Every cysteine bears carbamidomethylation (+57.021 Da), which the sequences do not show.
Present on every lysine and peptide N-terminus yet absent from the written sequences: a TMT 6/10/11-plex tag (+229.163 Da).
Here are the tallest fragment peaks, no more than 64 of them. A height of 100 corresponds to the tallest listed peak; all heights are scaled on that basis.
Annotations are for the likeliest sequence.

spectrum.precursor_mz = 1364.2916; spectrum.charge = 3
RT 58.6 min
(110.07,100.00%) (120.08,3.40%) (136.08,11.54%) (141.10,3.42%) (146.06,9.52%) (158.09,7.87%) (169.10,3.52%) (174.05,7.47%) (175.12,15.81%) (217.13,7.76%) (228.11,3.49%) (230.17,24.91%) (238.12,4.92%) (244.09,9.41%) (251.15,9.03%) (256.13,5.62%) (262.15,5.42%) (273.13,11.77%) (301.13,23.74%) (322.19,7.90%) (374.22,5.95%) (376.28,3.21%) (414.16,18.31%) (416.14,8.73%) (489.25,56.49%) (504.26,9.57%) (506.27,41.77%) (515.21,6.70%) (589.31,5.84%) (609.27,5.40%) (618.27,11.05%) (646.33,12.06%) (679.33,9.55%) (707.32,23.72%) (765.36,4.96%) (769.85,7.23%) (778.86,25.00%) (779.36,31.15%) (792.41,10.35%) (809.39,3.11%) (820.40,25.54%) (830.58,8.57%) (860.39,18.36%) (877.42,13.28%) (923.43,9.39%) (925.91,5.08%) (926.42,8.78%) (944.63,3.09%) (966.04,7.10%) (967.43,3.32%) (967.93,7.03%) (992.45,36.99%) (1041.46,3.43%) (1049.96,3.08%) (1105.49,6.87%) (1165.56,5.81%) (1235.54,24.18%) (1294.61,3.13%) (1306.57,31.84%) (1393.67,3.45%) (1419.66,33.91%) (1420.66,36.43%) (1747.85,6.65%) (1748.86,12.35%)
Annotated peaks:
175.12 → y1+
262.15 → y2+
506.27 → y4+
374.22 → b2+
489.25 → b3+
707.32 → b4+
820.40 → b5+
877.42 → b6+
992.45 → b7+
1235.54 → b9+
1306.57 → b10+
1419.66 → b11+
778.86 → b12++
860.39 → b13++
925.91 → b14++
158.09 → y1-NH3+
769.85 → b12-H2O++
967.43 → b15-H2O++
967.93 → b15-NH3++
679.33 → a4+
792.41 → a5+
244.09 → int(DQ)
251.15 → int(IH)
256.13 → int(AP[+15.9949]A)
273.13 → int(HY-CO)
301.13 → int(HY)
322.19 → int(AIH)
416.14 → int(GDQD)
110.07 → Imm-H
120.08 → Imm-F
136.08 → Imm-Y
230.17 → tag ion
779.36 → b12++ iso1
926.42 → b14++ iso1
1420.66 → b11+ iso1
Possible sequences: {"GSDW[+31.9898]LGDQDAIHYMTEQAP[+15.9949]ASVVELENYGMPFSR": "very low, 20%", "GSDW[+31.9898]LGDQDAIHYM[+15.9949]TEQAPASVVELENYGMPFSR": "very low, 15%", "none of these": "moderate, 65%"}
Same sequence; the site is what is uncertain.
Neutral mass: 4089.853 Da

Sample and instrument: Material from Mus musculus was analysed. Experimental condition: strain: C57BL/6 background; material: tibialis anterior muscle; health: mixed: healthy and Duchenne muscular dystrophy models; time: 16 weeks of age; multiplexed genotypes: wild type, mdx, mdx52 (3 mice each); fraction: IEF fraction 13. Proteolysis was carried out with trypsin. Fragmentation by HCD; spectra measured on Q Exactive.